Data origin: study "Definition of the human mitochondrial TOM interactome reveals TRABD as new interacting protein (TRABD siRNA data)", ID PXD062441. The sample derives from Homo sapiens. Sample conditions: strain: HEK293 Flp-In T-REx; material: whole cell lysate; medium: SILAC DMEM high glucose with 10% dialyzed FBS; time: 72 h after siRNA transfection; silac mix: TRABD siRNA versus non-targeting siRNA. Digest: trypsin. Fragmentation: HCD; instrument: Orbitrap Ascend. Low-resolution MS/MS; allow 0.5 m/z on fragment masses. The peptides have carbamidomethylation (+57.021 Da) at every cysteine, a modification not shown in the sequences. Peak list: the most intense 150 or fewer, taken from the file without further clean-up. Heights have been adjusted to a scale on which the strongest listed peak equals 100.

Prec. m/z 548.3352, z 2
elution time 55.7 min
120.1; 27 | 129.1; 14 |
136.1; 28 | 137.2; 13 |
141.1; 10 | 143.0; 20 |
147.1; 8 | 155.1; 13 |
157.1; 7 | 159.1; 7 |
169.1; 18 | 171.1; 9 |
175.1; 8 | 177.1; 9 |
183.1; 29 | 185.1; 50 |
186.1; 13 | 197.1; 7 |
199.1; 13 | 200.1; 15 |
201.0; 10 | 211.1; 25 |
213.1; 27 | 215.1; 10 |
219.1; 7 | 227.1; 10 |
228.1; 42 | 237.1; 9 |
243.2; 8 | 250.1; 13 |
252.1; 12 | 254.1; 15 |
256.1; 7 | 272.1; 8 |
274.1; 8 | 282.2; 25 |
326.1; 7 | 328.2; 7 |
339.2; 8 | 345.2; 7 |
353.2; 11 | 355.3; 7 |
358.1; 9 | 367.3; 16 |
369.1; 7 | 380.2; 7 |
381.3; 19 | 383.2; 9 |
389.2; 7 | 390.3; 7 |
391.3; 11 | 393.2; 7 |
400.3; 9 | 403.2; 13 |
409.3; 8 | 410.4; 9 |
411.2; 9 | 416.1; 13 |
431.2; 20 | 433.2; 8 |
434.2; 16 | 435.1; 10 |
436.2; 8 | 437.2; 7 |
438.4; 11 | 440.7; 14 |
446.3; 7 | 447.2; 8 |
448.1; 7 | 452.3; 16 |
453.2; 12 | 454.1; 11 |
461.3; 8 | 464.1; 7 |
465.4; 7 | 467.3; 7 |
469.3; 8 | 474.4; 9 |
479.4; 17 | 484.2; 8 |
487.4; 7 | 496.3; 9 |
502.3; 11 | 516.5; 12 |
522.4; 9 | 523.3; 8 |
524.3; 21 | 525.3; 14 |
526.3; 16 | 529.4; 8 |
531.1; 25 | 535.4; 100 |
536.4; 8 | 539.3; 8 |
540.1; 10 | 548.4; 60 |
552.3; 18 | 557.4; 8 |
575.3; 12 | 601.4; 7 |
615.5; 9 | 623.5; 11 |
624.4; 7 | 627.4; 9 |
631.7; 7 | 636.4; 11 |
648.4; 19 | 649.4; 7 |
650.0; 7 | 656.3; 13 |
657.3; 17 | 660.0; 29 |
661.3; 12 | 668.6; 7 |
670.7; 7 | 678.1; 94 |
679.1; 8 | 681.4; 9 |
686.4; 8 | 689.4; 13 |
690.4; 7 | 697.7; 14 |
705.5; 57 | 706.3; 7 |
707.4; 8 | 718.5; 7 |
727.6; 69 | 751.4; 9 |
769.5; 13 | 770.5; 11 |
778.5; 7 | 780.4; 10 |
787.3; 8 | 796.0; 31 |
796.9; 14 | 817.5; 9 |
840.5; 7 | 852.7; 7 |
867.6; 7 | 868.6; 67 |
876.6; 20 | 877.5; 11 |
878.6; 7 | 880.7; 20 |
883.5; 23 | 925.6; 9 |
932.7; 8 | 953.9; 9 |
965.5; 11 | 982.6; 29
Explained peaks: y1 +K(+8) at 155.1, y2 +V at 254.1, y3 +I at 367.3, y4 +A at 438.4, y5 +P at 535.4, y6 +I at 648.4, y7 +G at 705.5, y8 +Y at 868.6, y9 +N at 982.6, b2 +LN at 228.1, b3 +Y at 391.3, y9-NH3 at 965.5, b2-NH3 at 211.1, b4-NH3 at 431.2, a2 at 200.1, p-H2O²⁺ at 539.3, Y immonium at 136.1, y5 isotope at 536.4, y6 isotope at 649.4, y7 isotope at 706.3
Shortlist:
#1 LNYGIPAIVK(+8) (high)
Modified residues: a heavy SILAC label on K10
Chemical formula: C46[13C]6H86N10[15N]2O13
Theoretical neutral mass: 1094.6579 Da
Error: -1.9 ppm
Matched intensity: 23%
Cleavages seen: 9 of 9
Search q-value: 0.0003
Protein match: Junction plakoglobin (JUP, P14923)
Organism: Homo sapiens
Order taken from the database: none